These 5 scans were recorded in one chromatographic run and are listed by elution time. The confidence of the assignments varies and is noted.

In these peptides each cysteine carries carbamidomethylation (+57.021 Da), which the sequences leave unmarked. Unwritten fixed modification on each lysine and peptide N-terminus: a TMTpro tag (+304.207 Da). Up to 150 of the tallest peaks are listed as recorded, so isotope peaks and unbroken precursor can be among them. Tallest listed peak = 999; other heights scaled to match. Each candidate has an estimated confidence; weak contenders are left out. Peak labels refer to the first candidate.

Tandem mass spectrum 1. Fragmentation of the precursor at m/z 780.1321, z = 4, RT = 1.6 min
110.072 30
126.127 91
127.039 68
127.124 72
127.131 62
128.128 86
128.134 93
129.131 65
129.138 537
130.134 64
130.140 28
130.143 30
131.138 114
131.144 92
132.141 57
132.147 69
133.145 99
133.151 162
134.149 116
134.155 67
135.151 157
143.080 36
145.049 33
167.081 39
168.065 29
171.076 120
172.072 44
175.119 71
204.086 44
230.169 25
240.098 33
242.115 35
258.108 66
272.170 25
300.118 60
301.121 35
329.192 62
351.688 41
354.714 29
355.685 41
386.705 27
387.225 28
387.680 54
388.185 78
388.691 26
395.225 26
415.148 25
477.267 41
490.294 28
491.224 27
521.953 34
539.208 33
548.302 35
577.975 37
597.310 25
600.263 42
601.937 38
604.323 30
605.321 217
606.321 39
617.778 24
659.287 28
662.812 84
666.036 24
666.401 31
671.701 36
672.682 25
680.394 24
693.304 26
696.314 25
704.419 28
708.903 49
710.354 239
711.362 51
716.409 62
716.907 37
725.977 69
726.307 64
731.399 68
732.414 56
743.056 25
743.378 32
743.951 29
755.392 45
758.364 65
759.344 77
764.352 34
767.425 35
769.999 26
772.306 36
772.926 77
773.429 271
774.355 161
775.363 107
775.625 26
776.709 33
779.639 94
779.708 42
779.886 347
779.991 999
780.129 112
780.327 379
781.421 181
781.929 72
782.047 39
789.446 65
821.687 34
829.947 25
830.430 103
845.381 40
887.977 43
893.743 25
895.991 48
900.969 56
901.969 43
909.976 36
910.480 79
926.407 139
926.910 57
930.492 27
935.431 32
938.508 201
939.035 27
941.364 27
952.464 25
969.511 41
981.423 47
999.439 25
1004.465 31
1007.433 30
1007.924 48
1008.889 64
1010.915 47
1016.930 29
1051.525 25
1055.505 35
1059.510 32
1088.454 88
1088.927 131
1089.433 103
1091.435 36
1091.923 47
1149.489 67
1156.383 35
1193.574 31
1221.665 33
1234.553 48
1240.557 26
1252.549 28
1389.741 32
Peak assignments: 175.119 -> y_1 +R; 272.170 -> y_2 +P; 329.192 -> y_3 +G; 774.355 -> y_7; 387.680 -> y_7++; 845.381 -> y_8 +A; 477.267 -> b_2 +GD; 548.302 -> b_3 +A; 605.321 -> b_4 +G; 830.430 -> b_7 +PAG; 680.394 -> b_9++ +PK; 708.903 -> b_10++ +G; 773.429 -> b_11++ +E; 829.947 -> b_12++ +P(+15.99); 1051.525 -> b_17++; 597.310 -> y_6-CH4SO; 710.354 -> y_7-CH4SO; 999.439 -> y_10-NH3; 755.392 -> b_6-H2O; 775.625 -> precursor-H2O++++; 780.129 -> precursor++++; 240.098 -> internal P(+15.99)GS-H2O; 242.115 -> internal GAP(+15.99); 258.108 -> internal P(+15.99)GS; 300.118 -> internal GEP(+15.99); 126.127 -> reporter ion; 127.124 -> reporter ion; 127.131 -> reporter ion; 128.128 -> reporter ion; 128.134 -> reporter ion; 129.131 -> reporter ion; 129.138 -> reporter ion; 130.134 -> reporter ion; 130.140 -> reporter ion; 130.143 -> reporter ion; 131.138 -> reporter ion; 131.144 -> reporter ion; 132.141 -> reporter ion; 132.147 -> reporter ion; 133.145 -> reporter ion; 133.151 -> reporter ion; 134.149 -> reporter ion; 134.155 -> reporter ion; 135.151 -> reporter ion; 606.321 -> b_4 iso1; 711.362 -> y_7-CH4SO iso1; 775.363 -> y_7 iso1
Call: GDAGPAGPKGEP(+15.99)GSP(+15.99)GENGAP(+15.99)GQM(+15.99)GPR
Certainty: doubtful, 35%

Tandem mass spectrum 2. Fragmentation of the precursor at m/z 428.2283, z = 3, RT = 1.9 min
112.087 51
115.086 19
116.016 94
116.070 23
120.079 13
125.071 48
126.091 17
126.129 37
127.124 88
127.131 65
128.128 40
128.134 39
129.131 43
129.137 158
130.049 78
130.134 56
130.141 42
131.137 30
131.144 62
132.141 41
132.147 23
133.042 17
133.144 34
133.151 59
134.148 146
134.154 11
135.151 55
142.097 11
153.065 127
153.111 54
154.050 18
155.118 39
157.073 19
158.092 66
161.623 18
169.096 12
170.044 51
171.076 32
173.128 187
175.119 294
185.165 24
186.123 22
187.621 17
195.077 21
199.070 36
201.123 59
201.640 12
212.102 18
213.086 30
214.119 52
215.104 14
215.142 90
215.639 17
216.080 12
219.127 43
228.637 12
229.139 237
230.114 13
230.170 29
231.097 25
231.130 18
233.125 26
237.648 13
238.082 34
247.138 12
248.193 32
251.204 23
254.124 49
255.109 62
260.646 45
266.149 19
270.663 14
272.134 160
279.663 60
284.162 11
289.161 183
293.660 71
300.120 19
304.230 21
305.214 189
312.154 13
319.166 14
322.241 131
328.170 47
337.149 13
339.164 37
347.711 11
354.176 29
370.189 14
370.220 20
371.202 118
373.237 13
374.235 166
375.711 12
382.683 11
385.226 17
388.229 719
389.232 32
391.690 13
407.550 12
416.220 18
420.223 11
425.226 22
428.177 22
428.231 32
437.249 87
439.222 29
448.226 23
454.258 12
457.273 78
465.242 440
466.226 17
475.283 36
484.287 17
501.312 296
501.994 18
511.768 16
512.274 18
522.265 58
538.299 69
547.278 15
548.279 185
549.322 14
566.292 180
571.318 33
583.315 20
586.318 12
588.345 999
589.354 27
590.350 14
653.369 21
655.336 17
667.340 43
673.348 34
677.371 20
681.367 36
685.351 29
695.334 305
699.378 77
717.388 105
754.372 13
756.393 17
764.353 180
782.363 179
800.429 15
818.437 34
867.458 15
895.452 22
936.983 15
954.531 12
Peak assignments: 175.119 -> y_1 +R; 289.161 -> y_2 +N; 388.229 -> y_3 +V; 501.312 -> y_4 +L; 588.345 -> y_5 +S; 717.388 -> y_6 +E; 818.437 -> y_7 +T; 465.242 -> b_1 +C; 566.292 -> b_2 +T; 695.334 -> b_3 +E; 782.363 -> b_4 +S; 895.452 -> b_5 +L; 158.092 -> y_1-NH3; 272.134 -> y_2-NH3; 370.220 -> y_3-H2O; 371.202 -> y_3-NH3; 484.287 -> y_4-NH3; 571.318 -> y_5-NH3; 699.378 -> y_6-H2O; 800.429 -> y_7-H2O; 548.279 -> b_2-H2O; 764.353 -> b_4-H2O; 437.249 -> a_1; 538.299 -> a_2; 667.340 -> a_3; 754.372 -> a_4; 867.458 -> a_5; 428.231 -> precursor+++; 173.128 -> internal SL-CO; 186.123 -> internal VN-CO; 201.123 -> internal SL; 213.086 -> internal TE-H2O; 214.119 -> internal VN; 231.097 -> internal TE; 112.087 -> imm R-NH3; 133.042 -> imm C(cam); 305.214 -> intact tag; 126.129 -> reporter ion; 127.124 -> reporter ion; 127.131 -> reporter ion; 128.128 -> reporter ion; 128.134 -> reporter ion; 129.131 -> reporter ion; 129.137 -> reporter ion; 130.134 -> reporter ion; 130.141 -> reporter ion; 131.137 -> reporter ion; 131.144 -> reporter ion; 132.141 -> reporter ion; 132.147 -> reporter ion; 133.144 -> reporter ion; 133.151 -> reporter ion; 134.148 -> reporter ion; 134.154 -> reporter ion; 135.151 -> reporter ion; 389.232 -> y_3 iso1
Call: CTESLVNR
Certainty: confident, 99%

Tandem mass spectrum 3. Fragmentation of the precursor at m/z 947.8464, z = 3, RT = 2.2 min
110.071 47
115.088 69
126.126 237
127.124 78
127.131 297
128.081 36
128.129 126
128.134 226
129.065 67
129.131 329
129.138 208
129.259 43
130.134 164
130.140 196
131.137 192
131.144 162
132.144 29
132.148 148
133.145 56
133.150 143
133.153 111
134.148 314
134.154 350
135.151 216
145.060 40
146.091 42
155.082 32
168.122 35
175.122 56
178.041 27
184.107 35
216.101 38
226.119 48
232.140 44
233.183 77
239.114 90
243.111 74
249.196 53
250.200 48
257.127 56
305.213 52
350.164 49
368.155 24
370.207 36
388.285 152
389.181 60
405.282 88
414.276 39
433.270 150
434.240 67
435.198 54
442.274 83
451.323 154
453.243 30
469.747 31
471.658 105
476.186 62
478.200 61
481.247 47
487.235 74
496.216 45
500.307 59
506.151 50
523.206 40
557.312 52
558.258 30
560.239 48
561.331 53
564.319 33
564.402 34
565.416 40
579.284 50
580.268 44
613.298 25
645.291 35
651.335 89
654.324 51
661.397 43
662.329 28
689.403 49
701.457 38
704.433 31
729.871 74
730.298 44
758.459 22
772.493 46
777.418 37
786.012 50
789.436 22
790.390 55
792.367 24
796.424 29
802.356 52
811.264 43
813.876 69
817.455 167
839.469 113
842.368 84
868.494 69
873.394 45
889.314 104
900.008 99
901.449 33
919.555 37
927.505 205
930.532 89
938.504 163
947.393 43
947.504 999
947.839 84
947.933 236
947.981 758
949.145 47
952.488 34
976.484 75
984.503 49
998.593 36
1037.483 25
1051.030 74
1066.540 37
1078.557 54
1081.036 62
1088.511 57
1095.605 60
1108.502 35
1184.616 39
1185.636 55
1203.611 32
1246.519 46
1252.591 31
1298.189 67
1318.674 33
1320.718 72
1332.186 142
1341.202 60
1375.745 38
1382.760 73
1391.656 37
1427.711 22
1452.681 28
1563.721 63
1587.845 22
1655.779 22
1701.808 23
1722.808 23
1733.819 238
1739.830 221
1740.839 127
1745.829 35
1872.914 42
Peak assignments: 451.323 -> y_1 +K; 564.402 -> y_2 +I; 701.457 -> y_3 +H; 772.493 -> y_4 +A; 998.593 -> y_6 +PE; 557.312 -> y_7++ +D; 433.270 -> b_1 +Q; 561.331 -> b_2 +Q; 689.403 -> b_3 +Q; 817.455 -> b_4 +Q; 930.532 -> b_5 +L; 442.274 -> y_5-H2O++; 1095.605 -> y_7-H2O; 405.282 -> a_1; 661.397 -> a_3; 110.071 -> imm H; 305.213 -> intact tag; 126.126 -> reporter ion; 127.124 -> reporter ion; 127.131 -> reporter ion; 128.129 -> reporter ion; 128.134 -> reporter ion; 129.131 -> reporter ion; 129.138 -> reporter ion; 130.134 -> reporter ion; 130.140 -> reporter ion; 131.137 -> reporter ion; 131.144 -> reporter ion; 132.144 -> reporter ion; 132.148 -> reporter ion; 133.145 -> reporter ion; 133.150 -> reporter ion; 133.153 -> reporter ion; 134.148 -> reporter ion; 134.154 -> reporter ion; 135.151 -> reporter ion
Call: QQQQLQQQQ(+0.98)QRDPEAHIK as its M+1 isotope
Certainty: doubtful, 20%
Close rivals: QQQQLQQQQQ(+0.98)RDPEAHIK as its M+1 isotope [doubtful, 20%]; QQQQLQQQ(+0.98)QQRDPEAHIK as its M+1 isotope [doubtful, 20%]; QQQQLQQ(+0.98)QQQRDPEAHIK as its M+1 isotope [doubtful, 15%]

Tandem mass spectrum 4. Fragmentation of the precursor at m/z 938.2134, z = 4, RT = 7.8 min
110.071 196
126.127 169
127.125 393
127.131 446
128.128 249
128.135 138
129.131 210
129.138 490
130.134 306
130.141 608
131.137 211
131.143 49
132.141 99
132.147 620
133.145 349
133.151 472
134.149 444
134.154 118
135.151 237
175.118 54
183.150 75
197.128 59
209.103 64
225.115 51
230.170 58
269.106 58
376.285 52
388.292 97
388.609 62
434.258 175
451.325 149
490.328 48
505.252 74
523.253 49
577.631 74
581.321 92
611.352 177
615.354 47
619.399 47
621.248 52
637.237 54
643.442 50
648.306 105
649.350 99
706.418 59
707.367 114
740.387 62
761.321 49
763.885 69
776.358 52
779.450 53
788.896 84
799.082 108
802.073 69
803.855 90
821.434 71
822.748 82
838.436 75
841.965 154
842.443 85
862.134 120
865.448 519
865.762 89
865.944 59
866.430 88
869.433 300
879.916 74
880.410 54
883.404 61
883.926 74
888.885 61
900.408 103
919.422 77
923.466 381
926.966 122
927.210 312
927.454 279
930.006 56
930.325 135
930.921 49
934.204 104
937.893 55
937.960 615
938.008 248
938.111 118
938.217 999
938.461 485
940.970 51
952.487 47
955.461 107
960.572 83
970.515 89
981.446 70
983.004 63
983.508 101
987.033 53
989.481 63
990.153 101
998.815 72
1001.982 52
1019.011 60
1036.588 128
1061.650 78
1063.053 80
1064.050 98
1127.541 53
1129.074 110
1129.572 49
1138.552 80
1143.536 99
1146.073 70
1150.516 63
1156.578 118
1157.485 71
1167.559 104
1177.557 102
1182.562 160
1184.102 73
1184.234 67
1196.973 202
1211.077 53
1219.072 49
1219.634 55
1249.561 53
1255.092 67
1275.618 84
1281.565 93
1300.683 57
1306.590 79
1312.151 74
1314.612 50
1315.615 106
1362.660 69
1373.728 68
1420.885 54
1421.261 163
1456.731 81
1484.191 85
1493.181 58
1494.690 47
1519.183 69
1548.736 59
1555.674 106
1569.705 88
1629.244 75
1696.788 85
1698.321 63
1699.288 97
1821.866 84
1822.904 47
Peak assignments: 451.325 -> y_1 +K; 611.352 -> y_2 +C; 740.387 -> y_3 +E; 869.433 -> y_4 +E; 434.258 -> b_1 +E; 581.321 -> b_2 +F; 1064.050 -> b_13++; 822.748 -> b_16+++ +MHA; 865.762 -> b_17+++ +E; 1362.660 -> b_18++ +E; 707.367 -> b_4-H2O; 110.071 -> imm H; 126.127 -> reporter ion; 127.125 -> reporter ion; 127.131 -> reporter ion; 128.128 -> reporter ion; 128.135 -> reporter ion; 129.131 -> reporter ion; 129.138 -> reporter ion; 130.134 -> reporter ion; 130.141 -> reporter ion; 131.137 -> reporter ion; 131.143 -> reporter ion; 132.141 -> reporter ion; 132.147 -> reporter ion; 133.145 -> reporter ion; 133.151 -> reporter ion; 134.149 -> reporter ion; 134.154 -> reporter ion; 135.151 -> reporter ion
Call: EFGSVDDEN(+0.98)KPIWMHAEEREECK as its M+1 isotope
Certainty: tentative, 55%
Close rivals: EFGSVDDENKPIWMHAEEREECK as its M+2 isotope [doubtful, 30%]
The extra dalton could be deamidation or an isotope peak.

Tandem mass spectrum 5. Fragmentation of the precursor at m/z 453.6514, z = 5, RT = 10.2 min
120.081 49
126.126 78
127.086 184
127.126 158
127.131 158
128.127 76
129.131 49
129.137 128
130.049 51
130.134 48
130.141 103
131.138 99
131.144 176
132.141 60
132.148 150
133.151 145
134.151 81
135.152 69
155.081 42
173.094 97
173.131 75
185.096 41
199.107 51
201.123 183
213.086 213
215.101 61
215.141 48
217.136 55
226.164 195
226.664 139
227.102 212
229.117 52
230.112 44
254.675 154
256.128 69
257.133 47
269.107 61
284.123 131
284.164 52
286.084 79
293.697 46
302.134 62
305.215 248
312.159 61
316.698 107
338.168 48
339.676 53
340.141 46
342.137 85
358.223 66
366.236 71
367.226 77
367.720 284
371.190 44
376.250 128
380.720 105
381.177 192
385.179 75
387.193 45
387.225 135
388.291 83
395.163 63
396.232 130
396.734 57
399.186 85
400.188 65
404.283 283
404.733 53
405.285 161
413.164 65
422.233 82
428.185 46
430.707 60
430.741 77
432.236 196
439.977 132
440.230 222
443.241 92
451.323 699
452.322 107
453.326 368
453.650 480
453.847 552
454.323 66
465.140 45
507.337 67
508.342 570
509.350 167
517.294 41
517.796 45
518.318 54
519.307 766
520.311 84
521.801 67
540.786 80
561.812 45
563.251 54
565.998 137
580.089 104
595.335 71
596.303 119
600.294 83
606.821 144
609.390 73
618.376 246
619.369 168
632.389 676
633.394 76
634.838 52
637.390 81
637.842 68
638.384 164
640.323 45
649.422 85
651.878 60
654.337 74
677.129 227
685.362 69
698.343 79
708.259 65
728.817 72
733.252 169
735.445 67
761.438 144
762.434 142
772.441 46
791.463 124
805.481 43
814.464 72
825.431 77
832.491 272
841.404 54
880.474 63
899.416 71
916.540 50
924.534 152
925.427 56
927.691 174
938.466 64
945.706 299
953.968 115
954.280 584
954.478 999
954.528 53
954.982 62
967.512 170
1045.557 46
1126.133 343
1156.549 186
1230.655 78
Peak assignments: 451.323 -> y_1 +K; 226.164 -> y_1++; 508.342 -> y_2 +G; 254.675 -> y_2++; 637.390 -> y_3 +E; 367.720 -> y_4++ +P; 791.463 -> y_5 +G; 396.232 -> y_5++; 517.294 -> y_7++ +LE; 404.283 -> b_1 +V; 519.307 -> b_2 +D; 632.389 -> b_3 +I; 761.438 -> b_4 +E; 1230.655 -> b_9; 619.369 -> y_3-H2O; 387.225 -> y_5-H2O++; 814.464 -> b_5-H2O; 284.123 -> internal APD; 302.134 -> internal DVS; 399.186 -> internal PDVS; 413.164 -> internal EAPD; 305.215 -> intact tag; 126.126 -> reporter ion; 127.126 -> reporter ion; 127.131 -> reporter ion; 128.127 -> reporter ion; 129.131 -> reporter ion; 129.137 -> reporter ion; 130.134 -> reporter ion; 130.141 -> reporter ion; 131.138 -> reporter ion; 131.144 -> reporter ion; 132.141 -> reporter ion; 132.148 -> reporter ion; 133.151 -> reporter ion; 134.151 -> reporter ion; 135.152 -> reporter ion; 396.734 -> y_5++ iso1; 405.285 -> b_1 iso1; 452.322 -> y_1 iso1; 509.350 -> y_2 iso1; 517.796 -> y_7++ iso1; 520.311 -> b_2 iso1; 633.394 -> b_3 iso1
Call: VDIEAPDVSLEGPEGK as its M+1 isotope
Certainty: confident, 99%

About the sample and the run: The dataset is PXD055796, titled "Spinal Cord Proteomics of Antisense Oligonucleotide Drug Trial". Species: Homo sapiens. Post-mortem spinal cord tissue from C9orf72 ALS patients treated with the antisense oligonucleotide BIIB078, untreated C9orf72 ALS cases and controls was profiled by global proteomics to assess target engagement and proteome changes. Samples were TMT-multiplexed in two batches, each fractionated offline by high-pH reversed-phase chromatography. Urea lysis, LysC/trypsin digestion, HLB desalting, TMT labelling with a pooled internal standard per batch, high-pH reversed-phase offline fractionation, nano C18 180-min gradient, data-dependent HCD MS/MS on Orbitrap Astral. Sample conditions: run type: fraction series; material: spinal cord tissue; extract: high-pH reversed-phase peptide fraction; fraction: 57. Digestion of the proteins employed trypsin. Acquisition: HCD on Orbitrap Astral.